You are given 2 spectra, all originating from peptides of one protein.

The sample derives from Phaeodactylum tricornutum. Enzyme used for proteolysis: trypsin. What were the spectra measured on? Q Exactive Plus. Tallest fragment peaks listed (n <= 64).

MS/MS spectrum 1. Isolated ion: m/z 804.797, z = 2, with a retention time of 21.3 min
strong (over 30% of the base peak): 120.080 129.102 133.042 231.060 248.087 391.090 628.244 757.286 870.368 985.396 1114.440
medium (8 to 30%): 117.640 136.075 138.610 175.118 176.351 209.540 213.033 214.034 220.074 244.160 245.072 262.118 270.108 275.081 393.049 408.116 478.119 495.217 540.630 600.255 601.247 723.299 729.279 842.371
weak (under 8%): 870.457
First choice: FNNDHEIDESC[Carbamidomethyl]ND (99%)
Annotation:
mz,ion
248.087,y2
408.116,y3
262.118,b2
628.244,b5
757.286,b6
870.368,b7
985.396,b8
1114.440,b9
231.060,y2-NH3
391.090,y3-NH3
478.119,y4-NH3
842.371,a7
275.081,internal-C[Carbamidomethyl]N
495.217,internal-DHEI
120.080,Imm-F
133.042,Imm-C(cam)

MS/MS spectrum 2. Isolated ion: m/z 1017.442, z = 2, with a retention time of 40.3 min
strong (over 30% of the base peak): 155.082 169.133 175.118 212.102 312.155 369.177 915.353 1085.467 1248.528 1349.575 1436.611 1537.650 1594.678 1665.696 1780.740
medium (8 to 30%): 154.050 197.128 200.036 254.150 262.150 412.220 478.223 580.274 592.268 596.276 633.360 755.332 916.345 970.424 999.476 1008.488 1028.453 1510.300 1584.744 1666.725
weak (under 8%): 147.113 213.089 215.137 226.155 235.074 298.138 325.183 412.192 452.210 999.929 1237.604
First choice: GPVDAGTSTYGIC[Carbamidomethyl]YNSESR (90%)
Annotation:
mz,ion
175.118,y1
262.150,y2
478.223,y4
592.268,y5
755.332,y6
915.353,y7
1028.453,y8
1085.467,y9
1248.528,y10
1349.575,y11
1436.611,y12
1537.650,y13
1594.678,y14
1665.696,y15
1780.740,y16
155.082,b2
254.150,b3
369.177,b4
580.274,b7-H2O
226.155,a3
169.133,internal-PV-CO
197.128,internal-PV
312.155,internal-PVD

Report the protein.
Iron starvation induced protein (ISIP2B, B7G9B1).

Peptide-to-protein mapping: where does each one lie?
FNNDHEIDESCND (119-131), GPVDAGTSTYGICYNSESR (158-176).

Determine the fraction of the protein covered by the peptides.
32 of its 327 residues (10%).